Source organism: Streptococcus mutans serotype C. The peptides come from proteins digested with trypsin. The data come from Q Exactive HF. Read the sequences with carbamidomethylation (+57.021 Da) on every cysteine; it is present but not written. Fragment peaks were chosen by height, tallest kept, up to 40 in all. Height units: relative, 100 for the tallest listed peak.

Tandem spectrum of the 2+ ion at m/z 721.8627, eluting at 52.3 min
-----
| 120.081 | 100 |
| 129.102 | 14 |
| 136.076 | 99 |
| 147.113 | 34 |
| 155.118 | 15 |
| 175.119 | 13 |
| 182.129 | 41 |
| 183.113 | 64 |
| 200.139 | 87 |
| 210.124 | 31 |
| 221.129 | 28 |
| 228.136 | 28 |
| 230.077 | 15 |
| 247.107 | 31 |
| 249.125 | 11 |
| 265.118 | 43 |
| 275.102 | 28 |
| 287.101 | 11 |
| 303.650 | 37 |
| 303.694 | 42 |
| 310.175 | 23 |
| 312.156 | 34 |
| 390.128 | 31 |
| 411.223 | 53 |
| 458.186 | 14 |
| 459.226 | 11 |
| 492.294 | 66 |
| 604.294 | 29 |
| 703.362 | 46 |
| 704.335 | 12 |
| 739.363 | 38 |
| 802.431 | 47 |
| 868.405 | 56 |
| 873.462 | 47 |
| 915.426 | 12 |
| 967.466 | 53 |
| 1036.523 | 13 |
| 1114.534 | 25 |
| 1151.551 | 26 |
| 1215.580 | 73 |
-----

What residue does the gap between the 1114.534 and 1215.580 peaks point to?
Taking the difference yields 101.046, in agreement with threonine (T), residue mass 101.048.

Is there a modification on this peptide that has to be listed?
No, none.

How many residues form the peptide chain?
The peptide is 12 residues long.

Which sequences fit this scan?
QVTFVENDVTYK
Estimated confidence: near certain
Not ruled out: n/a

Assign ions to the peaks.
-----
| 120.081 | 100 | [immonium F]
| 129.102 | 14 | [y1-H2O]
| 136.076 | 99 | [immonium Y]
| 147.113 | 34 | [y1]
| 155.118 | 15 | [?]
| 175.119 | 13 | [?]
| 182.129 | 41 | [?]
| 183.113 | 64 | [?]
| 200.139 | 87 | [a2]
| 210.124 | 31 | [b2-H2O]
| 221.129 | 28 | [internal TF-CO]
| 228.136 | 28 | [b2]
| 230.077 | 15 | [internal ND]
| 247.107 | 31 | [internal TY-H2O]
| 249.125 | 11 | [internal TF]
| 265.118 | 43 | [internal TY]
| 275.102 | 28 | [?]
| 287.101 | 11 | [?]
| 303.650 | 37 | [?]
| 303.694 | 42 | [?]
| 310.175 | 23 | [y2]
| 312.156 | 34 | [b3-NH3]
| 390.128 | 31 | [?]
| 411.223 | 53 | [y3]
| 458.186 | 14 | [internal VEND]
| 459.226 | 11 | [b4-NH3]
| 492.294 | 66 | [?]
| 604.294 | 29 | [?]
| 703.362 | 46 | [?]
| 704.335 | 12 | [?]
| 739.363 | 38 | [y6]
| 802.431 | 47 | [?]
| 868.405 | 56 | [y7]
| 873.462 | 47 | [?]
| 915.426 | 12 | [b8-H2O]
| 967.466 | 53 | [y8]
| 1036.523 | 13 | [?]
| 1114.534 | 25 | [y9]
| 1151.551 | 26 | [?]
| 1215.580 | 73 | [y10]
-----
Another precursor seems to contribute: EYDYAVVNDEVK (2+, m/z 722.34): y5 604.294, y6 703.362, y7 802.431, y8 873.462, y9 1036.523, y10 1151.551